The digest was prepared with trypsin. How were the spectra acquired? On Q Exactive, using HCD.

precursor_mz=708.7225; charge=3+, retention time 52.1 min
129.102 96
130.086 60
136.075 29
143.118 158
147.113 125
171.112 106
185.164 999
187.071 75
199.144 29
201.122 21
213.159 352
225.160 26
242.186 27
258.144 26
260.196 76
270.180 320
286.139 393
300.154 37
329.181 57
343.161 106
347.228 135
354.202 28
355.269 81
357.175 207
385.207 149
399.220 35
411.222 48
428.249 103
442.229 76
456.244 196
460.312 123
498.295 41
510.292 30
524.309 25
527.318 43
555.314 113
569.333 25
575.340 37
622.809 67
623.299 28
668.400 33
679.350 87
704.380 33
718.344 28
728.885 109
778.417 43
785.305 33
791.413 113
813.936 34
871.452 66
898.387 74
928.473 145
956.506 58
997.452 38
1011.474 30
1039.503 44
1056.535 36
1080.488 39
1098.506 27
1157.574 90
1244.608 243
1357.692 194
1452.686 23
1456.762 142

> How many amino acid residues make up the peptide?
It contains 20 residues.

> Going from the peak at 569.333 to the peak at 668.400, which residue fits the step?
The difference is 99.067, which corresponds to valine (V), residue mass 99.068.

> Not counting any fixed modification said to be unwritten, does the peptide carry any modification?
Modifications to report: none.

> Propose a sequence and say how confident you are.
IVGIDAVVLSTQHSEDISLK
Match probability: 99%
Close rivals: none close

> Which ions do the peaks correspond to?
185.164: a_2, 286.139: internal GID, 213.159: b_2, 270.180: b_3, 1244.608: y_11, 357.175: internal GIDA, 1357.692: y_12, 143.118: internal GI-CO, 385.207: internal VGID, 928.473: y_8, 1456.762: y_13, 347.228: y_3, 147.113: y_1, 460.312: y_4, 791.413: y_7, 728.885: y_13^2, 171.112: internal GI, 129.102: y_1-H2O, 1157.574: y_10, 679.350: y_12^2, 260.196: y_2, 187.071: internal DA, 622.809: y_11^2, 871.452: y_16^2, 130.086: y_1-NH3, 956.506: y_18^2, 1039.503: y_9-NH3, 778.417: y_14^2, 498.295: b_5, 575.340: y_5, 300.154: internal IDA, 1056.535: y_9, 399.220: internal IDAV, 813.936: y_15^2, 704.380: y_6, 668.400: b_7, 199.144: internal VV, 242.186: a_3, 569.333: b_6, 201.122: internal LS